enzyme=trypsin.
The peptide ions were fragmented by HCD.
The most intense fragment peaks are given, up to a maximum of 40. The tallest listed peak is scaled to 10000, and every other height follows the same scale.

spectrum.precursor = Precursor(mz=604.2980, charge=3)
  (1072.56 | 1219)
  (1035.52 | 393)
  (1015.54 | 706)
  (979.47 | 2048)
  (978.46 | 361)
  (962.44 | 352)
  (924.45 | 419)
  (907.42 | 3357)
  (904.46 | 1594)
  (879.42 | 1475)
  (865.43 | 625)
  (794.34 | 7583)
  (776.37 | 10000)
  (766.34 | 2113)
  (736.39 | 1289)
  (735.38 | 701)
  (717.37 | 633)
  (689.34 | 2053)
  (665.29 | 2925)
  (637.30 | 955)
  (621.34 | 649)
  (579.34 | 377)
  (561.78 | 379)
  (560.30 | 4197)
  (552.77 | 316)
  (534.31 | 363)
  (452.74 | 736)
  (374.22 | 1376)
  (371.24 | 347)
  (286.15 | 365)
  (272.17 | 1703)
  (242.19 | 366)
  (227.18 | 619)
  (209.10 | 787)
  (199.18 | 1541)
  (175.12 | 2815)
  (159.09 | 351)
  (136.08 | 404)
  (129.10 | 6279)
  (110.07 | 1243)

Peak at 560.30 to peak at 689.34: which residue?
Subtraction gives 129.04, which matches the residue mass of glutamate (E) (129.04).

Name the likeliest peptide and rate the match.
SREYEQ[+0.9840]LKSEWAQR
Probability correct: 99%

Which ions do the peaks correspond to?
136.08,Y immonium
159.09,W immonium
175.12,y1
242.19,int. LK
286.15,y2-NH3
374.22,y3
452.74,y7^2+
552.77,b9-H2O^2+
560.30,y4
561.78,b9^2+
637.30,a5
665.29,b5
689.34,y5
766.34,a6
776.37,y6
794.34,b6
879.42,a7
904.46,y7
907.42,b7
1035.52,b8